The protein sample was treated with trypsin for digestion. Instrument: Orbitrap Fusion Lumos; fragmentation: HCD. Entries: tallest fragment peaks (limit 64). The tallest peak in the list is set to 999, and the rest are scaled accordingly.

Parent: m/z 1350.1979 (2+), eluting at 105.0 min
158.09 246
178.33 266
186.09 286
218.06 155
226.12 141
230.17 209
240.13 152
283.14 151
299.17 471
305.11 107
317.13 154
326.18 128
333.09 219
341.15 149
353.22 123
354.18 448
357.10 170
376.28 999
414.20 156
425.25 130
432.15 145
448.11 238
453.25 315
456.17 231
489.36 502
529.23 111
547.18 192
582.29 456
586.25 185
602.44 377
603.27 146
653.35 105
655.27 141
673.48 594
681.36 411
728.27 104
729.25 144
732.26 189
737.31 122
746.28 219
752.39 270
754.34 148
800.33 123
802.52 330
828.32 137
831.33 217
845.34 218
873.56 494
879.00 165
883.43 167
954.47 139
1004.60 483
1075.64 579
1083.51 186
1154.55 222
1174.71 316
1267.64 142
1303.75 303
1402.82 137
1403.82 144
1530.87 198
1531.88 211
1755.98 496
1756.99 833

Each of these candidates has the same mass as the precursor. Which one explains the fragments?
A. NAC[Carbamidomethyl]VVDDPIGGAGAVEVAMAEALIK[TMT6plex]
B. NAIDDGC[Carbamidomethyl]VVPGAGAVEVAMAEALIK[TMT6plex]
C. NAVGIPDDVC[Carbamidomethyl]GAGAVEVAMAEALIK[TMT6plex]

NAIDDGC[Carbamidomethyl]VVPGAGAVEVAMAEALIK[TMT6plex], labeled B. b and y ions matched to peaks: 13 for A, 20 for B and 13 for C.

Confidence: 99%
Annotated peaks: 376.28 y1, 1756.99 y16 M+1, 673.48 y4, 1075.64 y8, 489.36 y2, 1755.98 y16, 873.56 y6, 1004.60 y7, 299.17 b3, 354.18 internal PGAGA, 602.44 y3, 802.52 y5, 1174.71 y9, 453.25 internal PGAGAV, 1303.75 y10, 186.09 b2, 158.09 a2, 448.11 internal DDGC[Carbamidomethyl], 746.28 b7, 333.09 internal DGC[Carbamidomethyl], 845.34 b8, 1531.88 y13 M+1, 230.17 whole tag, 1530.87 y13, 586.25 b6, 414.20 b4, 218.06 internal GC[Carbamidomethyl], 317.13 internal GC[Carbamidomethyl]V, 283.14 internal PGAG, 432.15 internal DGC[Carbamidomethyl]V, 729.25 b7-NH3, 1403.82 y11 M+1, 226.12 internal PGA, 1402.82 y11, 828.32 b8-NH3, 353.22 internal VVPG, 529.23 b5, 728.27 b7-H2O